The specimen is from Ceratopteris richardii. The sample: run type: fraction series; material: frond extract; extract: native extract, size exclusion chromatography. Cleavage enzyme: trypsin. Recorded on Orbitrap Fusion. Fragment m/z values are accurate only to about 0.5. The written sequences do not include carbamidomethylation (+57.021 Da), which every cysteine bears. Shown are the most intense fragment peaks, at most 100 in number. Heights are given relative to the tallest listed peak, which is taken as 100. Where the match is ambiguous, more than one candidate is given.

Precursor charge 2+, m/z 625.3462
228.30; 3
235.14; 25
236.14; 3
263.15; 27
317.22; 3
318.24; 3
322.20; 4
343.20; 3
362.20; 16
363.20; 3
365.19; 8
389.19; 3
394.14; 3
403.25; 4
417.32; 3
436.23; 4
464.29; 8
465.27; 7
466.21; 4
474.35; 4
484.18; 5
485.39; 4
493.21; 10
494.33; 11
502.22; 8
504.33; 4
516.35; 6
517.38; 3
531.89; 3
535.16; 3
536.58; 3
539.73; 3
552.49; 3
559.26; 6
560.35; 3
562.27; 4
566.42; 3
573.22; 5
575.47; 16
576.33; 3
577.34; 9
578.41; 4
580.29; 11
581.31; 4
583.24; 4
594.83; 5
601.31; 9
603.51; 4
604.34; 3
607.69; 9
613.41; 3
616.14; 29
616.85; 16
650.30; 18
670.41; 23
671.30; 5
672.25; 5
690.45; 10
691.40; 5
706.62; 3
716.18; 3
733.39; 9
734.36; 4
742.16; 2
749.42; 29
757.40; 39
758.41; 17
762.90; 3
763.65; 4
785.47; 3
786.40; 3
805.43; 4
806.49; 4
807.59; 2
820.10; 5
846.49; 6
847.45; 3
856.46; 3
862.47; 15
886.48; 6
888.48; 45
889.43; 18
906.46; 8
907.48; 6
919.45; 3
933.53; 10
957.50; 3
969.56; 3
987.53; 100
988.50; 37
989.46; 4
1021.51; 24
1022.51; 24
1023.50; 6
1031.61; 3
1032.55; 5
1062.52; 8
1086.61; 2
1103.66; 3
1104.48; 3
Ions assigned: 235.14 a2, 263.15 b2, 362.20 b3, 363.20 b3 M+1, 493.21 b4, 494.33 y9++, 562.27 b5-H2O, 580.29 b5, 581.31 b5 M+1, 616.14 prec-H2O++, 670.41 y6, 671.30 y6 M+1, 757.40 y7, 758.41 y7 M+1, 888.48 y8, 889.43 y8 M+1, 919.45 b8, 969.56 y9-H2O, 987.53 y9, 988.50 y9 M+1, 1032.55 b9, 1086.61 y10, 1103.66 b10
Putative peptide: YVVMSPEILAK
ID confidence: 0.99
Formula: C58H96N12O16S | Monoisotopic mass: 1248.6788 Da | Precursor mass error: -0.8 ppm | Explained intensity: 49% | Bond coverage: 8 of 10 | Source protein: Chalcone synthase (KP509_37G035600, A0A8T2Q6T4) | Organism: Ceratopteris richardii | Order not fixed by the main ion series: P6-I8